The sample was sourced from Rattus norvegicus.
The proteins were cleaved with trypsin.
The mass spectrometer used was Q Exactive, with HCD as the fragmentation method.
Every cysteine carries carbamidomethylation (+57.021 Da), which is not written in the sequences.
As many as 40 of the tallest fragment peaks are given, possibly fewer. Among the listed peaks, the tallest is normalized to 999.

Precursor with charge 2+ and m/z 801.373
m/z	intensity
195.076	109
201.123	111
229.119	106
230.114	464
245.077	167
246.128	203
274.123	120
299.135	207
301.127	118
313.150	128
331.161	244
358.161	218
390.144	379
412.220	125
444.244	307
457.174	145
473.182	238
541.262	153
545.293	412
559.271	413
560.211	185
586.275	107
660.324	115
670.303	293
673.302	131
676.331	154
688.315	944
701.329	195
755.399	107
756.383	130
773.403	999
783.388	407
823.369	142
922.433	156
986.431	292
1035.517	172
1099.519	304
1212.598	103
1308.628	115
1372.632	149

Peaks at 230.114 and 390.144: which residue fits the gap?
Difference 160.030, in line with cysteine (C) with carbamidomethylation (residue mass 160.031).

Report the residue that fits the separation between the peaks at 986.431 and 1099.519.
The gap comes to 113.088. The residue that fits is leucine or isoleucine (L/I), residue mass 113.084.

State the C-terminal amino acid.
Residue: lysine (K).

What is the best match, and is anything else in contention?
1. TQCILYM(+15.99)MPETAK - high

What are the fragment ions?
201.123 y2-NH3 | 230.114 b2 | 390.144 b3 | 541.262 y9-H2O(2+) | 545.293 y5 | 676.331 y6 | 823.369 y7 | 922.433 y8-CH4SO | 986.431 y8 | 1035.517 y9-CH4SO | 1099.519 y9 | 1212.598 y10 | 1308.628 y11-CH4SO | 1372.632 y11